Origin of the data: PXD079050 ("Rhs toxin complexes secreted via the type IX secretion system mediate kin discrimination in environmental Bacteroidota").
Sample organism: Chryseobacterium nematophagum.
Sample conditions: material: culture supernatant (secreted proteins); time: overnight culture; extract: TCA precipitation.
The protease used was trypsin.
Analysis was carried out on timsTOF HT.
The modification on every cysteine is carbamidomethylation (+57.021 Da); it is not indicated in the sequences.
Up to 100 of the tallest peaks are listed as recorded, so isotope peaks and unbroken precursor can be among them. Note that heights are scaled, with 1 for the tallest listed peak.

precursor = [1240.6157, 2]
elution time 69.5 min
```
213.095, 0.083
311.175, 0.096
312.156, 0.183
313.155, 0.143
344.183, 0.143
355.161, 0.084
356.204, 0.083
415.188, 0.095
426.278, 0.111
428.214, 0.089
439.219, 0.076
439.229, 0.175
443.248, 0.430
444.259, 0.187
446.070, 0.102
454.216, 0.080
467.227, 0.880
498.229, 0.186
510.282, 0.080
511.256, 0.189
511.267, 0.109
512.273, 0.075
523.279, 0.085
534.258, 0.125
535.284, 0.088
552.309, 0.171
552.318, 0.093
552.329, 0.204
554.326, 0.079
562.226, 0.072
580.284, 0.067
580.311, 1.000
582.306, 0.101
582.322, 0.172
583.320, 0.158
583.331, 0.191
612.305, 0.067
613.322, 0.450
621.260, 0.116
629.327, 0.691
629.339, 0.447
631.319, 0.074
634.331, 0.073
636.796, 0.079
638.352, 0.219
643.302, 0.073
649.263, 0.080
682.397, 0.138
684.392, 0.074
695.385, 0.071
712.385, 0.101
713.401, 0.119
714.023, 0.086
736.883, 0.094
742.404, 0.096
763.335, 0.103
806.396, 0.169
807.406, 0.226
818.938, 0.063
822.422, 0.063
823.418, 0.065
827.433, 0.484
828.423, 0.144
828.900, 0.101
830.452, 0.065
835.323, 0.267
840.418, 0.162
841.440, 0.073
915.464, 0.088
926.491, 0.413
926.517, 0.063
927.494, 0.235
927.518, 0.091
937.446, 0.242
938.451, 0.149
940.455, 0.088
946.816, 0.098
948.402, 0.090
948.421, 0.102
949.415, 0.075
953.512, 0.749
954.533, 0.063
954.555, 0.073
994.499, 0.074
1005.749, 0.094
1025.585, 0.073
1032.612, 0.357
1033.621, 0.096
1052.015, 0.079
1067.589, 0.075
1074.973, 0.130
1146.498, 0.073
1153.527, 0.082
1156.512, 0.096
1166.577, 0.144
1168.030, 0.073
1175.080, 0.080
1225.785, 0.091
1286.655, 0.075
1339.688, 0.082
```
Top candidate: [-17.0265]-QINQLPEMGFSGELPNIWPDVI
Assignment confidence: probable, 90%
Not ruled out: none
Modified residues: cyclisation to pyroglutamate on the N-terminus | Chemical formula: C114H170N26O34S | Calculated monoisotopic mass: 2479.2093 Da | Mass error: +3.0 ppm | Cleavages seen: 9 of 21 | Protein: Aldo/keto reductase (D1632_09640, A0A3M7LCY4) | Position in protein: 259-280 | Taxon: Chryseobacterium nematophagum | Precursor neutral mass: 2479.217 Da | Order taken from the database: Q1-Q4, P6-E7, G9-F10, S11-L14, P15-N16, P19-I22
Peaks accounted for:
311.175  a3
312.156  int. PDV
439.229  a4
443.248  y4
467.227  b4
511.267  int. PNIW
512.273  int. PNIW isotope
580.311  b5
629.327  y5
649.263  int. PEMGFS
742.404  y6
806.396  b7
937.446  b8
938.451  b8 isotope
953.512  y8
1339.688  y12